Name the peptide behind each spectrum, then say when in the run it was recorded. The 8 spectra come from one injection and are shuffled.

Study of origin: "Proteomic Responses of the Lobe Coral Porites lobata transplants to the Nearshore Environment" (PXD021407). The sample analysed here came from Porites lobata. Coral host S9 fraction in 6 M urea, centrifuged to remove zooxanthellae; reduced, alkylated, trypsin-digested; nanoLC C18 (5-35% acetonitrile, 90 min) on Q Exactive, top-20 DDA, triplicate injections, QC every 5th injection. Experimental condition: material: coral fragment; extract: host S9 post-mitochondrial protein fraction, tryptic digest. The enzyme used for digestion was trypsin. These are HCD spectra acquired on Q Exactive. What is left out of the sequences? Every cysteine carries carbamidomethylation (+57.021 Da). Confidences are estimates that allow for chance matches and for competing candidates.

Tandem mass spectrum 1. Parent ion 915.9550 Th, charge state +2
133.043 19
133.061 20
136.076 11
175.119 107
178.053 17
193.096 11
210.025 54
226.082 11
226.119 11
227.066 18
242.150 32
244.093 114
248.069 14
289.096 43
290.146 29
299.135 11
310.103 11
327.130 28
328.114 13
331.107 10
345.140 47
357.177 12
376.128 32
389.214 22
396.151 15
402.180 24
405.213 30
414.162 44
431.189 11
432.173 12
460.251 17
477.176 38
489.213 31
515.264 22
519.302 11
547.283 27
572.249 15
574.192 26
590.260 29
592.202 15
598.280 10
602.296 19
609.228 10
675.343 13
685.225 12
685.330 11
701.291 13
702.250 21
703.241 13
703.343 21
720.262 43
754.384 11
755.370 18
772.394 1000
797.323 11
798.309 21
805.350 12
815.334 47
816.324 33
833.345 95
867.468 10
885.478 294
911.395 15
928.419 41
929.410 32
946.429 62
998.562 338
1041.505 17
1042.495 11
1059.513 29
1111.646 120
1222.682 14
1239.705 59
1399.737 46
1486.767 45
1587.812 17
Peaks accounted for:
* 175.12 = y1 +R
* 290.15 = y2 +D
* 389.21 = y3 +V
* 460.25 = y4 +A
* 547.28 = y5 +S
* 675.34 = y6 +Q
* 772.39 = y7 +P
* 885.48 = y8 +I
* 998.56 = y9 +I
* 1111.65 = y10 +I
* 1239.71 = y11 +Q
* 1399.74 = y12 +C
* 1486.77 = y13 +S
* 1587.81 = y14 +T
* 244.09 = b2 +DQ
* 345.14 = b3 +T
* 432.17 = b4 +S
* 592.20 = b5 +C
* 720.26 = b6 +Q
* 833.35 = b7 +I
* 946.43 = b8 +I
* 1059.51 = b9 +I
* 754.38 = y7-H2O
* 755.37 = y7-NH3
* 867.47 = y8-H2O
* 1222.68 = y11-NH3
* 226.08 = b2-H2O
* 227.07 = b2-NH3
* 327.13 = b3-H2O
* 328.11 = b3-NH3
* 414.16 = b4-H2O
* 574.19 = b5-H2O
* 702.25 = b6-H2O
* 703.24 = b6-NH3
* 815.33 = b7-H2O
* 816.32 = b7-NH3
* 928.42 = b8-H2O
* 929.41 = b8-NH3
* 1041.51 = b9-H2O
* 1042.50 = b9-NH3
* 805.35 = a7
* 226.12 = internal-PQ
* 242.15 = internal-QI
* 248.07 = internal-SC
* 289.10 = internal-CQ
* 376.13 = internal-SCQ
* 402.18 = internal-CQI
* 477.18 = internal-QTSC
* 489.21 = internal-SCQI
* 515.26 = internal-CQII
* 598.28 = internal-PQSAVD
* 133.04 = imm(C(cam))
Match: DQTSCQIIIPQSAVDR
Confidence: confident
Eluted at 52.8 min

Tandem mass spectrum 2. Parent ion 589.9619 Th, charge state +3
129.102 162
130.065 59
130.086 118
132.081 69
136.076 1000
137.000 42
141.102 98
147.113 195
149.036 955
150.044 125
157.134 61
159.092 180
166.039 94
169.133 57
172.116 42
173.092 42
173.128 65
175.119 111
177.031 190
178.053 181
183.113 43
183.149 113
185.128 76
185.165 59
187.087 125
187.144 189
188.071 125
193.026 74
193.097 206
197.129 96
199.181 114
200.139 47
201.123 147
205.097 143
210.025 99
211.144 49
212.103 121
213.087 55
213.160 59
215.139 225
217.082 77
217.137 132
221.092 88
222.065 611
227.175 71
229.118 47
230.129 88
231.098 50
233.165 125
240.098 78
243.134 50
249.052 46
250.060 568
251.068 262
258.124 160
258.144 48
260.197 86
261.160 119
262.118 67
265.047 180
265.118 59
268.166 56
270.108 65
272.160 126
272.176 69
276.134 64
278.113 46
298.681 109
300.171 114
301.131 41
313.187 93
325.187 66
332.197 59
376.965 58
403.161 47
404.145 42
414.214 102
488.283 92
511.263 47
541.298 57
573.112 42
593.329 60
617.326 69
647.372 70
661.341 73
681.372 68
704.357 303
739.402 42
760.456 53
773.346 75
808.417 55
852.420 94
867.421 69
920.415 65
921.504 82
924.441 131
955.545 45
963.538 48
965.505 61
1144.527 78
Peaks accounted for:
* 147.11 = y1 +K
* 260.20 = y2 +L
* 488.28 = y4 +NN
* 617.33 = y5 +E
* 704.36 = y6 +S
* 867.42 = y7 +Y
* 924.44 = y8 +G
* 1144.53 = y10 +GY
* 300.17 = b2 +IW
* 414.21 = b3 +N
* 511.26 = b4 +P
* 681.37 = b6 +IG
* 129.10 = y1-H2O
* 130.09 = y1-NH3
* 272.18 = a2
* 268.17 = internal-PIG
* 278.11 = internal-GYG
* 325.19 = internal-NPI
* 136.08 = imm(Y)
* 159.09 = imm(W)
Match: IWNPIGYGYSENNLK
Confidence: confident
Eluted at 67.4 min

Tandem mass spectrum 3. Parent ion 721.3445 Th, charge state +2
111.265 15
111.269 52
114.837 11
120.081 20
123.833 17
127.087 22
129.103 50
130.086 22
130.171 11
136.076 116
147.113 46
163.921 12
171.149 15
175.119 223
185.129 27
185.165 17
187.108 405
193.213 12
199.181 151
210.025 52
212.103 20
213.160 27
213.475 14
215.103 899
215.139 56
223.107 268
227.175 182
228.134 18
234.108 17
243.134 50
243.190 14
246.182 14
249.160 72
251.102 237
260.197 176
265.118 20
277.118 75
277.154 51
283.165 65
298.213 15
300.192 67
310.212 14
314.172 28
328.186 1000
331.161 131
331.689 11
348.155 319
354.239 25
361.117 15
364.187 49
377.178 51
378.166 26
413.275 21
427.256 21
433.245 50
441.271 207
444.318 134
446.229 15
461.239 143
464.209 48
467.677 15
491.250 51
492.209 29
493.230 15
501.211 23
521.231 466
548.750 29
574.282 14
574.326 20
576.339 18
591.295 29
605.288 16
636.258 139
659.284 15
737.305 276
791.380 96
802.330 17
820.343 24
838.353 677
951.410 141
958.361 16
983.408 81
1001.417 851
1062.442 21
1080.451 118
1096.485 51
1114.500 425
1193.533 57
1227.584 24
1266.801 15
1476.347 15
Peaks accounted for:
* 175.12 = y1 +R
* 377.18 = y3 +SD
* 464.21 = y4 +S
* 521.23 = y5 +G
* 636.26 = y6 +D
* 737.31 = y7 +T
* 838.35 = y8 +T
* 1001.42 = y9 +Y
* 501.21 = y9^2+
* 1114.50 = y10 +L
* 1227.58 = y11 +I
* 215.10 = b2 +DV
* 328.19 = b3 +I
* 441.27 = b4 +L
* 820.34 = y8-H2O
* 983.41 = y9-H2O
* 492.21 = y9-H2O^2+
* 1096.49 = y10-H2O
* 548.75 = y10-H2O^2+
* 605.29 = y11-H2O^2+
* 187.11 = a2
* 300.19 = a3
* 413.28 = a4
* 185.17 = internal-VI-CO
* 199.18 = internal-IL-CO
* 213.16 = internal-VI
* 227.18 = internal-IL
* 249.16 = internal-LY-CO
* 265.12 = internal-YT
* 277.15 = internal-LY
* 136.08 = imm(Y)
Match: DVILYTTDGSSDR
Confidence: confident
Another precursor seems to contribute: SYLECAETDDIK, 2+, precursor 722.32. Ions: y1 147.11, b2 251.10, y2 260.20, b3 364.19, b4 493.23, y5 591.30, y7 791.38, y8 951.41, y9 1080.45, y10 1193.53
Eluted at 46.4 min

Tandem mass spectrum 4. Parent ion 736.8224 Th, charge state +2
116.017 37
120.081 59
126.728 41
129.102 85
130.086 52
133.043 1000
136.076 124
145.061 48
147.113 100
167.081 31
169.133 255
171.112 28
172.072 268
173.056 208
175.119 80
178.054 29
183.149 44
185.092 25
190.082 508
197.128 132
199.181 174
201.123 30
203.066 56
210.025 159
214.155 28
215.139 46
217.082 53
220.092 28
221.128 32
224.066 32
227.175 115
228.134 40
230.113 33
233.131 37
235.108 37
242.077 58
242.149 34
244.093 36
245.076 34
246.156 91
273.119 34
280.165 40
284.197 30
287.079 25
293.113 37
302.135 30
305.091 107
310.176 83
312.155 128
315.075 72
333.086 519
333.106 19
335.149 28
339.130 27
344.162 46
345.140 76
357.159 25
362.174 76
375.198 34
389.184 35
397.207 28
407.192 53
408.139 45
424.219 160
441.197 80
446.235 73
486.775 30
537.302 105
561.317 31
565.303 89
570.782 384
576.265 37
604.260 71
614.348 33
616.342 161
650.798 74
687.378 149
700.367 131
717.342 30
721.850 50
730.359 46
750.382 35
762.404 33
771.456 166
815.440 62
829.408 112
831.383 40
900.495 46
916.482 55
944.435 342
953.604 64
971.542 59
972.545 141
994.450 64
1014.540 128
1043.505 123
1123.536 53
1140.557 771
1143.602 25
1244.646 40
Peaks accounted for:
* 147.11 = y1 +K
* 310.18 = y2 +Y
* 424.22 = y3 +N
* 537.30 = y4 +L
* 700.37 = y5 +Y
* 829.41 = y6 +E
* 944.44 = y7 +D
* 1043.51 = y8 +V
* 1140.56 = y9 +P
* 570.78 = y9^2+
* 650.80 = y10^2+ +C
* 173.06 = b2 +DG
* 333.09 = b3 +C
* 129.10 = y1-H2O
* 130.09 = y1-NH3
* 407.19 = y3-NH3
* 1123.54 = y9-NH3
* 315.08 = b3-H2O
* 145.06 = a2
* 305.09 = a3
* 312.16 = internal-PVD
* 357.16 = internal-CPV
* 408.14 = internal-DEY
* 441.20 = internal-PVDE
* 604.26 = internal-PVDEY
* 717.34 = internal-PVDEYL
* 133.04 = imm(C(cam))
* 136.08 = imm(Y)
Match: DGCPVDEYLNYK
Confidence: confident
Eluted at 57.6 min

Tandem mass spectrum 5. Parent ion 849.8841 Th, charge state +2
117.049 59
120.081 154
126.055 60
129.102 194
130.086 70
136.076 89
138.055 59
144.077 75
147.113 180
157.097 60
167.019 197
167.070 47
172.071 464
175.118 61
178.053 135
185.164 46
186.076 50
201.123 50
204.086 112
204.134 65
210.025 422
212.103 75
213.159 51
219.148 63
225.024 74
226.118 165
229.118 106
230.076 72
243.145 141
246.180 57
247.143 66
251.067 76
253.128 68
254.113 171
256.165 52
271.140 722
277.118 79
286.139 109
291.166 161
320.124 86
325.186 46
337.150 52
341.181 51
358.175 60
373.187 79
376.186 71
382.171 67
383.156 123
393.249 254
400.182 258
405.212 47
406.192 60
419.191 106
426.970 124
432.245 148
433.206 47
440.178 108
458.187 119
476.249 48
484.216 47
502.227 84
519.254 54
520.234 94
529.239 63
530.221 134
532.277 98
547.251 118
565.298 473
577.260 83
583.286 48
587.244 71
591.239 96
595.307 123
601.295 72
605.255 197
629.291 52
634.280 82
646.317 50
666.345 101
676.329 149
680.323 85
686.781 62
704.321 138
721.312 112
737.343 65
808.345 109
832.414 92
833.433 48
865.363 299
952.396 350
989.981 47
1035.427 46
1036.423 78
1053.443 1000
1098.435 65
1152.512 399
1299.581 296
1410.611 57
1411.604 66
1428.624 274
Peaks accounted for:
* 147.11 = y1 +K
* 204.13 = y2 +G
* 291.17 = y3 +S
* 406.19 = y4 +D
* 520.23 = y5 +N
* 634.28 = y6 +N
* 721.31 = y7 +S
* 808.35 = y8 +S
* 865.36 = y9 +G
* 952.40 = y10 +S
* 1053.44 = y11 +T
* 1152.51 = y12 +V
* 1299.58 = y13 +F
* 1428.62 = y14 +E
* 172.07 = b2 +NG
* 271.14 = b3 +V
* 400.18 = b4 +E
* 547.25 = b5 +F
* 646.32 = b6 +V
* 129.10 = y1-H2O
* 130.09 = y1-NH3
* 502.23 = y5-H2O
* 1035.43 = y11-H2O
* 1036.42 = y11-NH3
* 1410.61 = y14-H2O
* 1411.60 = y14-NH3
* 253.13 = b3-H2O
* 254.11 = b3-NH3
* 382.17 = b4-H2O
* 383.16 = b4-NH3
* 529.24 = b5-H2O
* 530.22 = b5-NH3
* 629.29 = b6-NH3
* 144.08 = a2
* 243.15 = a3
* 519.25 = a5
* 157.10 = internal-GV
* 201.12 = internal-VT
* 219.15 = internal-FV-CO
* 229.12 = internal-VE
* 230.08 = internal-ND
* 247.14 = internal-FV
* 277.12 = internal-EF
* 286.14 = internal-GVE
* 358.18 = internal-VEF-H2O
* 376.19 = internal-VEF
* 433.21 = internal-GVEF
* 120.08 = imm(F)
Match: NGVEFVTSGSSNNDSGK
Confidence: confident
Eluted at 38.2 min

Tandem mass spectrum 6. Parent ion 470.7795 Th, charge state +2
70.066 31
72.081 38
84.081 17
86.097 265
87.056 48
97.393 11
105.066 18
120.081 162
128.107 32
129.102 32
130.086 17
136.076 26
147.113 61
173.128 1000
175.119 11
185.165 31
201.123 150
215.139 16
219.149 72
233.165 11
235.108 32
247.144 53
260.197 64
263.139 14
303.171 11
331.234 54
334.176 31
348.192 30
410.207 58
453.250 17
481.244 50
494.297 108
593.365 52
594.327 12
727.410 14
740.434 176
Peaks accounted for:
* 147.11 = y1 +K
* 260.20 = y2 +L
* 331.23 = y3 +A
* 494.30 = y4 +Y
* 593.37 = y5 +V
* 740.43 = y6 +F
* 201.12 = b2 +SI
* 348.19 = b3 +F
* 129.10 = y1-H2O
* 130.09 = y1-NH3
* 173.13 = a2
* 219.15 = internal-FV-CO
* 235.11 = internal-YA
* 247.14 = internal-FV
* 263.14 = internal-VY
* 334.18 = internal-VYA
* 410.21 = internal-FVY
* 481.24 = internal-FVYA
* 72.08 = imm(V)
* 84.08 = imm(K-NH3)
* 86.10 = imm(L/I)
* 120.08 = imm(F)
* 136.08 = imm(Y)
Match: SIFVYALK
Confidence: confident
Eluted at 63.5 min

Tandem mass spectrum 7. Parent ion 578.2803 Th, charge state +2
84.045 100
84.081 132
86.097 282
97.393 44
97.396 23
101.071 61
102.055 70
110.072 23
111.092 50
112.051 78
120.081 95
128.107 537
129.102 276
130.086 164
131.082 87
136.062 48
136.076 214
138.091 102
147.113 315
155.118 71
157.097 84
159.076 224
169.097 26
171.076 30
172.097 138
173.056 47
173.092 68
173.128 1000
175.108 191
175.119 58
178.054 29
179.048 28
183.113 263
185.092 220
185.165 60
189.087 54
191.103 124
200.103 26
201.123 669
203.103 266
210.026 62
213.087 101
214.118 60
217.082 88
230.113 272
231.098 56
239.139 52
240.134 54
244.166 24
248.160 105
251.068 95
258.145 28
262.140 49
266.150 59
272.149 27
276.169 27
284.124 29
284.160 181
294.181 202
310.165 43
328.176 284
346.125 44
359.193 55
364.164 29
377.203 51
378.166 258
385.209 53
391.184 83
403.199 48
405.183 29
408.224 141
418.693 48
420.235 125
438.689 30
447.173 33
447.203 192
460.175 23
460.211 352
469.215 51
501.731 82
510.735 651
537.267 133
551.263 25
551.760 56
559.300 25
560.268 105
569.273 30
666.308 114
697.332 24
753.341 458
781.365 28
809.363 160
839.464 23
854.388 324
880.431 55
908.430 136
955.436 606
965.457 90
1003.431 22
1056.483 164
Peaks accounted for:
* 147.11 = y1 +K
* 294.18 = y2 +F
* 408.22 = y3 +N
* 537.27 = y4 +E
* 666.31 = y5 +E
* 753.34 = y6 +S
* 854.39 = y7 +T
* 955.44 = y8 +T
* 1056.48 = y9 +T
* 201.12 = b2 +VT
* 129.10 = y1-H2O
* 130.09 = y1-NH3
* 276.17 = y2-H2O
* 418.69 = y7-H2O^2+
* 469.22 = y8-H2O^2+
* 183.11 = b2-H2O
* 284.16 = b3-H2O
* 385.21 = b4-H2O
* 173.13 = a2
* 569.27 = precursor-H2O^2+
* 346.13 = internal-SEE
* 391.18 = internal-TTTS
* 447.17 = internal-TSEE
* 84.05 = imm(E-H2O)
* 84.08 = imm(K-NH3)
* 102.06 = imm(E)
* 120.08 = imm(F)
Match: VTTTSEENFK
Confidence: confident
Eluted at 27.4 min

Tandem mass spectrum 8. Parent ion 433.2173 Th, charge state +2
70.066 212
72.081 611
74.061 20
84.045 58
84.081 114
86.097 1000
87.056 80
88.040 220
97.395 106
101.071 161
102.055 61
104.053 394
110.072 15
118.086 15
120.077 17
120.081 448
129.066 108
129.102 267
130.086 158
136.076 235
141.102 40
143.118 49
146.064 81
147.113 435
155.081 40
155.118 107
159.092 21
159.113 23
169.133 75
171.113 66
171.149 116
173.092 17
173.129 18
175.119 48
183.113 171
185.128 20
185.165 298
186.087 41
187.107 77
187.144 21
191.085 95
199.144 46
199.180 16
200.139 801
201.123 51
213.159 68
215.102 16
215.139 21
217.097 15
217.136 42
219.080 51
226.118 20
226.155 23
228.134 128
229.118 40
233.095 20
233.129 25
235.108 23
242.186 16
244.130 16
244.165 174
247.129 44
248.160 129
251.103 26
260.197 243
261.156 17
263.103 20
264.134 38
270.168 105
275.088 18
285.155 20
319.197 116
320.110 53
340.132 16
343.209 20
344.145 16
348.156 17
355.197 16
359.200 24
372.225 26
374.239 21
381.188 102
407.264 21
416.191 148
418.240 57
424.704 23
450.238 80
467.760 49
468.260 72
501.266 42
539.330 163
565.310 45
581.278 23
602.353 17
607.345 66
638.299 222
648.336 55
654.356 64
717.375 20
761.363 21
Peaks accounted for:
* 147.11 = y1 +K
* 248.16 = y2 +T
* 319.20 = y3 +A
* 450.24 = y4 +M
* 581.28 = y5 +M
* 638.30 = y6 +G
* 228.13 = b2 +NL
* 285.16 = b3 +G
* 416.19 = b4 +M
* 129.10 = y1-H2O
* 130.09 = y1-NH3
* 87.06 = a1
* 200.14 = a2
* 424.70 = precursor-NH3^2+
* 320.11 = internal-GMM
* 74.06 = imm(T)
* 84.08 = imm(K-NH3)
* 86.10 = imm(L/I)
* 104.05 = imm(M)
Match: NLGMMATK
Confidence: confident
Eluted at 35.6 min